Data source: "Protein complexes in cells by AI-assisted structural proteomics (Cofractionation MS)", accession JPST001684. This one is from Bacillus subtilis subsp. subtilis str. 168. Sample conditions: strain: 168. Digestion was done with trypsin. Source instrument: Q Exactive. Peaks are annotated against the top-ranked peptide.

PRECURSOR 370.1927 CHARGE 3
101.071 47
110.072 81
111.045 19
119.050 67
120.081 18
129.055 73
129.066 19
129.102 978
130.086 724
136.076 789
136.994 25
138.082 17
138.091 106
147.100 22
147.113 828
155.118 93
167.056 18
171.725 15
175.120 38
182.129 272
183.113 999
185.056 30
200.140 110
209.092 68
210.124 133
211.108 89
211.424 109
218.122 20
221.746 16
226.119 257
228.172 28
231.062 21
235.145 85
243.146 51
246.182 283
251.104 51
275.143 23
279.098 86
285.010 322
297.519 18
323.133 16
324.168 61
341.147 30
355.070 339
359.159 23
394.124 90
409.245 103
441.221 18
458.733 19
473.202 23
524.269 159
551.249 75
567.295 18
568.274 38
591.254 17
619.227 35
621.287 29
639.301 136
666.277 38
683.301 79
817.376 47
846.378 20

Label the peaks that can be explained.
147.113 y1
246.182 y2
409.245 y3
524.269 y4
639.301 y5
441.221 y7++
129.102 y1-H2O
130.086 y1-NH3
228.172 y2-H2O
621.287 y5-H2O
210.124 b2-H2O
211.108 b2-NH3
324.168 b3-H2O
568.274 b5-NH3
683.301 b6-NH3
101.071 a1
200.140 a2
231.062 DD internal
243.146 NK internal
251.104 DY-CO internal
279.098 DY internal
359.159 KDD internal
394.124 DDY internal
473.202 NKDD internal
136.076 imm(Y)

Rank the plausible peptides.
1. QVNKDDYVK: 0.99

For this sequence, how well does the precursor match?
With a calculated m/z of 370.1926, the error comes to +0.2 ppm.